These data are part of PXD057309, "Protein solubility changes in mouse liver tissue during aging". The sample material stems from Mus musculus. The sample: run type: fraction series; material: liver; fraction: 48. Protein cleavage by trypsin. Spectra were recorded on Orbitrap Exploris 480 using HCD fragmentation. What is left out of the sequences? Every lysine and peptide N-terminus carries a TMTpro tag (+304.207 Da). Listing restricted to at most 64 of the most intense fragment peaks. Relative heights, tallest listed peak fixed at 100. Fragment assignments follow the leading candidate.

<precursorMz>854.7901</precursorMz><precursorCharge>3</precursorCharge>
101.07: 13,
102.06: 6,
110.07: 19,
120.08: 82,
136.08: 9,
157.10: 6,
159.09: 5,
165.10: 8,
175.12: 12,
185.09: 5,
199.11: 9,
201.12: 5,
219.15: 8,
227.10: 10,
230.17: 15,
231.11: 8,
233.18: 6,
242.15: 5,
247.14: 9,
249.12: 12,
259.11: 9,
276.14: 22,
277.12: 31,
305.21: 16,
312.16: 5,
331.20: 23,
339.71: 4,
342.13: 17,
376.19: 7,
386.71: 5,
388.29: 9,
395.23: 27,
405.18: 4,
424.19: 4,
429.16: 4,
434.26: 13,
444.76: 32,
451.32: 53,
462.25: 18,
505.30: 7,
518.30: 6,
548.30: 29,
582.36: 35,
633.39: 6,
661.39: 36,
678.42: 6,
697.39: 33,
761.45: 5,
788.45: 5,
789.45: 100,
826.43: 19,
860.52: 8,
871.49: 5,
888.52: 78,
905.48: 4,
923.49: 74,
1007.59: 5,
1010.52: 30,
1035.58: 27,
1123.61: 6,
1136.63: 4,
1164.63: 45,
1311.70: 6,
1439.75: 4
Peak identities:
| m/z | ion |
|---|---|
| 789.45 | b4 |
| 120.08 | imm F |
| 888.52 | b5 |
| 923.49 | y5 |
| 451.32 | y1 |
| 1164.63 | b7 |
| 661.39 | b3 |
| 582.36 | y2 |
| 697.39 | y3 |
| 277.12 | int FE |
| 1010.52 | y6 |
| 548.30 | b2 |
| 1035.58 | b6 |
| 276.14 | int FQ |
| 826.43 | y4 |
| 462.25 | y5^2 |
| 342.13 | int PED |
| 305.21 | whole tag |
| 101.07 | imm Q |
| 434.26 | b1 |
| 249.12 | int FE-28 |
| 227.10 | int PE |
| 247.14 | int VF |
| 259.11 | int FE-18 |
| 199.11 | int PE-28 |
| 219.15 | int VF-28 |
| 860.52 | a5 |
| 376.19 | int VFE |
| 633.39 | a3 |
| 1123.61 | y7 |
| 102.06 | imm E |
| 1311.70 | b8 |
| 157.10 | int SP-28 |
| 201.12 | int LS |
| 761.45 | a4 |
| 1007.59 | a6 |
| 871.49 | b5-17 |
| 242.15 | int LQ |
| 185.09 | int SP |
| 429.16 | int SPED |
| 1439.75 | b9 |
| 424.19 | int FEF |
| 1136.63 | a7 |
| 405.18 | int EFQ |
| 905.48 | y5-18 |
Leading candidate: ENLQVFEFQLSPEDMK 0.99
Modifications: only the fixed ones | Molecular formula: C103[13C]14H182N22[15N]4O35S | Mass error: +5.9 ppm | Explained intensity: 81% | Backbone bonds with an ion: 15 of 15 | Protein match: Aldo-keto reductase family 1, member C12 (Akr1c12, Q91X42) | Location: 279-294 | Organism: Mus musculus | Observed mass: 2561.348 Da | Stretches of unproven order: none